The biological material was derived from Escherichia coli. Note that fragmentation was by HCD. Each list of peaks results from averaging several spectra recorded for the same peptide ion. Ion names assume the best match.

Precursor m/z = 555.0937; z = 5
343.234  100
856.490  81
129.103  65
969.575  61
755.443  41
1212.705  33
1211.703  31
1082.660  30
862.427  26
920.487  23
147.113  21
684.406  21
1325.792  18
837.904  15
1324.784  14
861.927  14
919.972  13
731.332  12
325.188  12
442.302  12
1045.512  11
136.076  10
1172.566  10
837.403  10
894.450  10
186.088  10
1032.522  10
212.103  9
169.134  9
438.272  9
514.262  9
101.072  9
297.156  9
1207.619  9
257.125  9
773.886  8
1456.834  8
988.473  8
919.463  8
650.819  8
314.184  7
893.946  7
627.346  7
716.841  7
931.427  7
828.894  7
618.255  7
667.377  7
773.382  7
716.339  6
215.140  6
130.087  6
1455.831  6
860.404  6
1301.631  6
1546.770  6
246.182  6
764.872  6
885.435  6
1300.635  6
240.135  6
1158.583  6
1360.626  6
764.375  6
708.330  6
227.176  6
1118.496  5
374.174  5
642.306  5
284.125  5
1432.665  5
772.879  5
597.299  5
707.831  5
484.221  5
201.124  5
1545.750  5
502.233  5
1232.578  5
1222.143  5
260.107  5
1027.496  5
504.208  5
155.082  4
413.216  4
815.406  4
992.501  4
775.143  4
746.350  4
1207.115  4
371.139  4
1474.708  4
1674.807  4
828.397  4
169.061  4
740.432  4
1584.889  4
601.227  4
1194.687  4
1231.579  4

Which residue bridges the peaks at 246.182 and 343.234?
The gap equals 97.052 and corresponds to proline (P), which has a residue mass of 97.053.

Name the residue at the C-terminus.
Lysine [K].

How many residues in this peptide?
Length: 25 residues.

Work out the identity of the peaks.
y3 (343.234) | y8 (856.490) | y1-H2O (129.103) | y9 (969.575) | y7 (755.443) | y11 M+1 (1212.705) | y11 (1211.703) | y10 (1082.660) | y1 (147.113) | y6 (684.406) | y12 M+1 (1325.792) | y12 (1324.784) | y4 (442.302) | imm Y (136.076) | b11 (1172.566) | b2 (186.088) | imm Q (101.072) | b3-NH3 (297.156) | QQ internal (257.125) | b12++ (650.819) | b3 (314.184) | b9 (931.427) | PGEGYN internal (618.255) | y6-NH3 (667.377) | LT internal (215.140) | y1-NH3 (130.087) | b12 M+1 (1301.631) | y2 (246.182) | b12 (1300.635) | IL internal (227.176) | b12-NH3++ (642.306) | PGE internal (284.125) | b6 (597.299) | b10-NH3 (1027.496) | PGEGY internal (504.208) | PG internal (155.082) | AQNV internal (413.216) | b2-NH3 (169.061)

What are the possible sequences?
  GQKPGEGYNIQQM[Oxidation]LEILTAQNVPVK (near certain, 99%)

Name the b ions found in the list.
b2, b3, b6, b9, b11 and b12.

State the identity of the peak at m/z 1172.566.
m/z 1172.566 = b11; the first 11 residues (GQKPGEGYNIQ), charge 1+.

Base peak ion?
m/z 343.234: y3, the last 3 residues (PVK), charge 1+.